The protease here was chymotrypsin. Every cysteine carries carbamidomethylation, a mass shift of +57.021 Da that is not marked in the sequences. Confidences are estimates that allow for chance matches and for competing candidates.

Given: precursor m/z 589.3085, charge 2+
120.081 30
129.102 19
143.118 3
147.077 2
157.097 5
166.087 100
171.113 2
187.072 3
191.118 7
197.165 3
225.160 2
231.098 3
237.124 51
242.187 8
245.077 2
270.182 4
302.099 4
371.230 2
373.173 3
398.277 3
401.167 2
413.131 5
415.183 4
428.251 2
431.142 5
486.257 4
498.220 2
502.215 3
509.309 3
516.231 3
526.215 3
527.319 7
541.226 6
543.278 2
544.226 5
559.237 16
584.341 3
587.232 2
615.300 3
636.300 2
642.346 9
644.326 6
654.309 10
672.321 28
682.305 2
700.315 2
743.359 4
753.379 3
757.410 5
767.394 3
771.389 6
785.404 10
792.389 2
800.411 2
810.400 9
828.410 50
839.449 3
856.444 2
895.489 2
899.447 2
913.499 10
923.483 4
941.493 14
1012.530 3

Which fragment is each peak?
120.081: imm F, 129.102: a2, 143.118: int GI-CO, 157.097: b2, 166.087: y1, 171.113: int GI, 187.072: int EG, 237.124: y2, 242.187: a3, 245.077: int ED, 270.182: b3, 302.099: int DEG, 371.230: int LKE, 373.173: int KED, 398.277: b4, 415.183: int DEGI, 431.142: int EDEG, 486.257: int LKED, 502.215: int KEDE, 509.309: b5-H2O, 527.319: b5, 642.346: b6, 753.379: b7-H2O, 771.389: b7, 800.411: a8, 810.400: b8-H2O, 828.410: b8, 913.499: a9, 923.483: b9-H2O, 941.493: b9, 1012.530: b10

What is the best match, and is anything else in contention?
GVLKEDEGIAF
Certainty: 0.99